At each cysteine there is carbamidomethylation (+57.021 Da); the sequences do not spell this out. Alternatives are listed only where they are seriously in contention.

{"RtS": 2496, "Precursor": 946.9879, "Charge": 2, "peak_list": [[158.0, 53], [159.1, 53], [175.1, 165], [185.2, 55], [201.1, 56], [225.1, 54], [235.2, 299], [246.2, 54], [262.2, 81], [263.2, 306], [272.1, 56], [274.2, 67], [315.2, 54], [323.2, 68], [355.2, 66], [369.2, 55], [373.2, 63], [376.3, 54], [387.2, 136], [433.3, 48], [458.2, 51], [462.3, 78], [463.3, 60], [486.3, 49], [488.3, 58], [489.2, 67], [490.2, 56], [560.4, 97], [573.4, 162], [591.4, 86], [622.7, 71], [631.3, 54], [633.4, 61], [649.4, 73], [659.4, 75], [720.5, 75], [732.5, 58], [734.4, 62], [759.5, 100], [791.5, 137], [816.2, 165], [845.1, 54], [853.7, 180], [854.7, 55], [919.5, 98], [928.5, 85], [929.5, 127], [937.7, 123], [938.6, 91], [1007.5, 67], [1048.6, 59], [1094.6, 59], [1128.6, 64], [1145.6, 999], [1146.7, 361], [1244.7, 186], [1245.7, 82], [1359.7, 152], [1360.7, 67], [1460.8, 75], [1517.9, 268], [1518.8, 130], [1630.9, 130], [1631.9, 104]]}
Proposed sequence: YVIGTDVPEKAEESSLR
Assignment confidence: confident
Molecular formula: C82H133N21O30 | Monoisotopic mass: 1891.9527 Da | Intensity explained: 64% | Bond coverage: 13 of 16 | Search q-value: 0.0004 | Protein: Nucleoside-diphosphate kinase (Tb10.6k15.3460, Q38AP0) | Protein positions: 1174-1190 | Neutral mass: 1891.961 Da | Order not fixed by the main ion series: Y1-V2, A11-E12, S15-L16
Interpreted peaks: y1 = 175.1, a2 = 235.2, b2-NH3 = 246.2, b2 = 263.2, b3 = 376.3, b4 = 433.3, y4 = 462.3, y10^2 or y5-H2O = 573.4, y5 = 591.4, b6-H2O = 631.3, b6 = 649.4, y14^2 = 759.5, y7 = 791.5, y15^2 = 816.2, y8 = 919.5, y9 = 1048.6, y10-NH3 = 1128.6, y10 = 1145.6, y10 13C = 1146.7, y11 = 1244.7, y11 13C = 1245.7, y12 = 1359.7, y12 13C = 1360.7, y13 = 1460.8, y14 = 1517.9, b14 = 1518.8, y15 = 1630.9, y15 13C = 1631.9

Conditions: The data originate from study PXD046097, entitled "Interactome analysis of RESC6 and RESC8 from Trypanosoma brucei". Derived from Trypanosoma brucei. For digestion, trypsin was used. The measurements used Orbitrap Fusion Lumos as the mass spectrometer and HCD for fragmentation. The fragment scans are low resolution (about ±0.5 m/z).